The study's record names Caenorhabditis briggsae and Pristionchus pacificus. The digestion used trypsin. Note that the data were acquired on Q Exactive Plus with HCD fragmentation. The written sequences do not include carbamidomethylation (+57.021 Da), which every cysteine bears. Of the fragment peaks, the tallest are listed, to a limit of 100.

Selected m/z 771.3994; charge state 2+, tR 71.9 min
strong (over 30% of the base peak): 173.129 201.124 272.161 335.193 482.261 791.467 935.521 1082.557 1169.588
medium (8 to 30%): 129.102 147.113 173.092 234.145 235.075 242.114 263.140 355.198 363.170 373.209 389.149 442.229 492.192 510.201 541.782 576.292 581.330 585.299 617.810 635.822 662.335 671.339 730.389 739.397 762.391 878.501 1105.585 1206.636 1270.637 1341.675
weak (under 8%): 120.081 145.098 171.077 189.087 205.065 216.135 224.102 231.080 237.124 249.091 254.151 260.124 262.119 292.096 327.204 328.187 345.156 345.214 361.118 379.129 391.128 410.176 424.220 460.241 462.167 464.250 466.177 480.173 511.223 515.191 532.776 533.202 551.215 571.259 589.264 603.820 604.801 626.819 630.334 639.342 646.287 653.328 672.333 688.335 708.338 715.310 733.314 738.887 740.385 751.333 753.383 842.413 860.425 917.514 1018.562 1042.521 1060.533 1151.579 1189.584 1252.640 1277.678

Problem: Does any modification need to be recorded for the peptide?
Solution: Yes. Reportable: oxidation on M6.

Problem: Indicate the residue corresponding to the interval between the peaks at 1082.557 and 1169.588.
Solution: gap=87.031; residue=serine (S); residue mass=87.032

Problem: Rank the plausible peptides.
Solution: SIATSM[Oxidation]GSPLVFTSK
Chance of being right: 0.99

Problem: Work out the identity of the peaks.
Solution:
b2	201.124
a2	173.129
y4	482.261
y7	791.467
y9	935.521
y11	1169.588
b3	272.161
y3	335.193
y10	1082.557
y12	1270.637
y13-H2O²⁺	662.335
y2	234.145
y11²⁺	585.299
b4	373.209
y13	1341.675
parent-H2O²⁺	762.391
internal AT	173.092
y5	581.330
y12²⁺	635.822
y8	878.501
y13²⁺	671.339
parent-CH4SO²⁺	739.397
y10²⁺	541.782
b5-H2O	442.229
y11-CH4SO	1105.585
b4-H2O	355.198
internal SM[Oxidation]	235.075
internal GSP	242.114
y11-H2O²⁺	576.292
y12-CH4SO	1206.636
y1-H2O	129.102
internal M[Oxidation]GSP	389.149
y1	147.113
b6-H2O	589.264
y10-CH4SO	1018.562
y13-CH4SO²⁺	639.342
y12-H2O²⁺	626.819
internal AT-CO	145.098
internal M[Oxidation]G	205.065
b8-H2O	733.314
internal TS-H2O	171.077
F immonium	120.081
internal SM[Oxidation]G	292.096
internal SM[Oxidation]GS	379.129
y13-CH4SO	1277.678
b11	1060.533
y9-H2O	917.514
a4	345.214
y11-H2O	1151.579
y12-CH4SO²⁺	603.820
b11-H2O	1042.521
b5	460.241
internal TS	189.087
y4-H2O	464.250
b8	751.333
b3-H2O	254.151
y2-H2O	216.135
y10-H2O²⁺	532.776
b7-H2O	646.287
internal GSP-H2O	224.102
internal ATS	260.124
b12-H2O	1189.584

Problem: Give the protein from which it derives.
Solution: Vit-6 (WBGene00278499, A0A2A6BXK3, Pristionchus pacificus), residues 885 to 899; number of other genes with the same peptide: 1.